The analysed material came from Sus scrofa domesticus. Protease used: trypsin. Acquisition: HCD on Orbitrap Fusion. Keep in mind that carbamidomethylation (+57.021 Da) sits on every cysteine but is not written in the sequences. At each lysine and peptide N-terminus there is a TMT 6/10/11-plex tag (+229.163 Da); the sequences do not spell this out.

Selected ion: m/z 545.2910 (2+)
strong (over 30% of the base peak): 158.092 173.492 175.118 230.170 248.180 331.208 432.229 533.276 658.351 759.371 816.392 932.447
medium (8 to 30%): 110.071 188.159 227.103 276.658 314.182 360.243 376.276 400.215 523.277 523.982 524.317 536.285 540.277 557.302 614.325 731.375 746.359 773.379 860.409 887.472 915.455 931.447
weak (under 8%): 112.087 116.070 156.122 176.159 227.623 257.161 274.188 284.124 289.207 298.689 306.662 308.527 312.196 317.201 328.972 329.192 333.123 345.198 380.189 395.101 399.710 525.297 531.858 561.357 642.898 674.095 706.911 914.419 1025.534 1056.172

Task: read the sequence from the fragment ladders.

A neutral mass of 1088.567 Da follows from the precursor at m/z 545.2910 with charge 2+.

Beginning at water plus a proton (19.018), read the y ions from the C-terminus:
y1 175.118: +156.100 = R
y2 274.188: +99.070 = V
y3 331.208: +57.020 = G
y5 557.302: +226.094 = maybe E + P; order not shown
y6 658.351: +101.049 = T
y7 773.379: +115.028 = D
What remains between the final y ion and the whole peptide (MH+)? 316.20 = S with the terminal +229.16

With a proton (1.007) as the starting point, the b ladder from the N-terminus reads:
b1 317.201: +316.194 = S with the terminal +229.16
b2 432.229: +115.028 = D
b3 533.276: +101.047 = T
b5 759.371: +226.095 = maybe E + P; order not shown
b6 816.392: +57.021 = G
b7 915.455: +99.063 = V
MH+ minus water minus the last b ion: 156.11 = R

These steps get as far as SDT[gap 226.095]GVR, leaving the gaps open.

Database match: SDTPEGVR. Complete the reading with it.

226.095 Da is PE, whose residues add up to 226.095.
Total: 1088.566 Da calculated, 1088.567 Da from the precursor.

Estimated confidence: 99%
Peak assignments: {"imm. R-NH3": 112.087, "y1-NH3": 158.092, "y1": 175.118, "internal-PE": 227.103, "tag ion": 230.170, "y2-NH3": 257.161, "y2": 274.188, "internal-PEG": 284.124, "a1": 289.207, "y3-NH3": 314.182, "b1": 317.201, "y3": 331.208, "b2": 432.229, "b3": 533.276, "parent-H2O++": 536.285, "y5-NH3": 540.277, "y5": 557.302, "y6": 658.351, "a5": 731.375, "b5": 759.371, "y7": 773.379, "b6": 816.392, "b7": 915.455}